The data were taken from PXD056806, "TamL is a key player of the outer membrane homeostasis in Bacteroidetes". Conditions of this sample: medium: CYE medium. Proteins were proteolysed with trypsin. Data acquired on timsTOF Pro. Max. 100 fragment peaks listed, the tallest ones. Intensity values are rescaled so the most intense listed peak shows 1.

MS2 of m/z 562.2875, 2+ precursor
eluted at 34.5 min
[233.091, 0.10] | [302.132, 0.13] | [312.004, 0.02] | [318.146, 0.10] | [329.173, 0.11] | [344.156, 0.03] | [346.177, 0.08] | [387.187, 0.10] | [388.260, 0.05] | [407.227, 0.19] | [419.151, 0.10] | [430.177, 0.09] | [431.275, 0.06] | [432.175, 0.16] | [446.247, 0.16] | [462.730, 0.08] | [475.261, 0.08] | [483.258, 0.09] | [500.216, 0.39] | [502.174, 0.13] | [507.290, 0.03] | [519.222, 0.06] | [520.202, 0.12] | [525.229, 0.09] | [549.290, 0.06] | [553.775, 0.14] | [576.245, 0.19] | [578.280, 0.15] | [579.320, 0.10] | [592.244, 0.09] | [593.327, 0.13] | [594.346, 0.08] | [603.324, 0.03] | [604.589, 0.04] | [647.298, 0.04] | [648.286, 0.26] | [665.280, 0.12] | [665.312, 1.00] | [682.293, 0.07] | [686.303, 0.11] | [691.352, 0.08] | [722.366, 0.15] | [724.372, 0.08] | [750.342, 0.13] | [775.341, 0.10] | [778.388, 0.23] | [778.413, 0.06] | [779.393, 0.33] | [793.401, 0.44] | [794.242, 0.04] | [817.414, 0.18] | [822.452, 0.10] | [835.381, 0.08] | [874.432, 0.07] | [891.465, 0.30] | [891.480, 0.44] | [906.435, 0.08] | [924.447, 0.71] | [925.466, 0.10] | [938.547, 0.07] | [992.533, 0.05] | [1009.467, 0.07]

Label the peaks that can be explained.
233.091: b2
346.177: b3
432.175: int. TDNT
446.247: y8 2+
553.775: precursor-NH3 2+
578.280: y5
647.298: y6-H2O
648.286: y6-NH3
665.312: y6
778.388: y7
891.480: y8
992.533: y9

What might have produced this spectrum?
MTLISTDNTK
Posterior probability: 99%
Not ruled out: none found

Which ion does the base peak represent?
The ion observed at m/z 665.312 is y6. It represents the last 6 residues (STDNTK), charge 1+.

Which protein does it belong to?
Ferric uptake regulation protein (BKM63_12165, A0A1J7C6I7), residues 1 to 10; the same sequence is also encoded elsewhere (other genes: 1).

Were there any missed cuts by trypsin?
Missed cleavages: none.

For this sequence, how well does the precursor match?
The theoretical value, m/z 562.2868, yields a relative error of +1.2 ppm.